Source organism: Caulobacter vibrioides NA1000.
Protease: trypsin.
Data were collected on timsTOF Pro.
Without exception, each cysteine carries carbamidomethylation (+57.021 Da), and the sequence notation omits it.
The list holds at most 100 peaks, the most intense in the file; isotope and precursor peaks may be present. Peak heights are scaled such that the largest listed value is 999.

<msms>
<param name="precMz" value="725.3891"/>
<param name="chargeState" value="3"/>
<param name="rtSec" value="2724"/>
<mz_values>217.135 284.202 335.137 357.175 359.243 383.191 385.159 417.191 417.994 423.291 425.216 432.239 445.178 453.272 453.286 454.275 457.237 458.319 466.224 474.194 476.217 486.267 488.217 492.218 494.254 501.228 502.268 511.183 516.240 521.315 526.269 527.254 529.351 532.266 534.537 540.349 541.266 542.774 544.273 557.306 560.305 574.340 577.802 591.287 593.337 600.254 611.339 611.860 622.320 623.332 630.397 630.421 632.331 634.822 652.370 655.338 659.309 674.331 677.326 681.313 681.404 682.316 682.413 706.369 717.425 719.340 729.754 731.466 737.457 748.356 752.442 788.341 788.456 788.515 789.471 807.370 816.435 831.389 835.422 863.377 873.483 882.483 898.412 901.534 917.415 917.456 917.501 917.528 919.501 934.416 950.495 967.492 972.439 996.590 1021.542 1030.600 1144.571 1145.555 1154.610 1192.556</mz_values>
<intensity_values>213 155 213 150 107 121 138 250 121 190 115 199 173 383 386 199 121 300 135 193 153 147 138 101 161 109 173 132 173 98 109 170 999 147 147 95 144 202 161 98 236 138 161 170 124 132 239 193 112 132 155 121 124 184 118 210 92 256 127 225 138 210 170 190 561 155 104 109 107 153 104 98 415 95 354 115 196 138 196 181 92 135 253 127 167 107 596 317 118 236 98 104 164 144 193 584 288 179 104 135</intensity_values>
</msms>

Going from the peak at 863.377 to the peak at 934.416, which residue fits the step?
The residue matching the gap of 71.039 is alanine (A), residue mass 71.037.

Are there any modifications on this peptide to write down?
Modifications to report: none.

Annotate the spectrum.
y3 +LAR at 359.243; y4 +V at 458.319; y5 +A at 529.351; y6 +T at 630.397; y7 +S at 717.425; y8 +A at 788.456; y9 +E at 917.501; y10 +L at 1030.600; b5 at 492.218; b8 +GGL at 719.340; b10 +SG at 863.377; b11 +A at 934.416; b13 +PL at 1144.571; y12-H2O 2+ at 611.860; b5-H2O at 474.194; internal-PLLE at 453.272; internal-PLLEAS at 611.339; internal-PLLE isotope at 454.275

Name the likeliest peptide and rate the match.
FAGESGGLSGAPLLEASTAVLAR (confidence 99%)

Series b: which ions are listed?
b5, b8, b10, b11 and b13.

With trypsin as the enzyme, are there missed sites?
No site was missed.

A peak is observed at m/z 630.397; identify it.
mz=630.397; ion=y6; description=the last 6 residues (TAVLAR), charge 1+